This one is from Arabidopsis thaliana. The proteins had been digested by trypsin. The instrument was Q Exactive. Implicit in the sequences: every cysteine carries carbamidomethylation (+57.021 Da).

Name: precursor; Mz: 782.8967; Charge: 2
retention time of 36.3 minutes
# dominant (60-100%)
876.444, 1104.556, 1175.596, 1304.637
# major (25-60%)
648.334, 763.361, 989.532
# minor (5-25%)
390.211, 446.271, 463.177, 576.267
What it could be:
1. IFEADLLDSDAISR - 99%
Chemical formula: C68H109N17O25
Theoretical neutral mass: 1563.7781 Da
Mass error: +0.5 ppm
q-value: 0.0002
Stretches of unproven order: I1-F2, S9-D10, A11-R14
Fragment matches: 1304.637 y12+, 1175.596 y11+, 876.444 y8+, 1104.556 y10+, 763.361 y7+, 989.532 y9+, 648.334 y6+, 446.271 y4+, 576.267 b5+